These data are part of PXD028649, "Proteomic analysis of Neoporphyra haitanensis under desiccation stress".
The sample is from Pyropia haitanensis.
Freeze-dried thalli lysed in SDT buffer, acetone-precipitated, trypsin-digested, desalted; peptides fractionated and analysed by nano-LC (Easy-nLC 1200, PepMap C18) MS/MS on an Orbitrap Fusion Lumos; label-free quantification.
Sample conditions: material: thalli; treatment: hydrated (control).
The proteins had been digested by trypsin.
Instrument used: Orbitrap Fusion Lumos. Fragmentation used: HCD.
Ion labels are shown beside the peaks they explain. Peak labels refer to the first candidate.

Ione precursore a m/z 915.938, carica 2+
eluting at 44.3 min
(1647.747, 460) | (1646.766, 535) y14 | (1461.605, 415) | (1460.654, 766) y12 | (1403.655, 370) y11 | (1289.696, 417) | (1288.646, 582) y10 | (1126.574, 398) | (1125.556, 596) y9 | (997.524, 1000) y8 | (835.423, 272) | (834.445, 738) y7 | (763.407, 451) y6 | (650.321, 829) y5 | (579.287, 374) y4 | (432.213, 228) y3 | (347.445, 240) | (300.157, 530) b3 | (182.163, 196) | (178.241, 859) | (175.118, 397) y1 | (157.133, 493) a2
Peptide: AIDAGDYQYAIAFQER
Est. probability: 99%
Chemical formula: C82H119N21O27
Calculated monoisotopic mass: 1829.8584 Da
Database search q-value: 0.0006
Precursor neutral mass: 1829.861 Da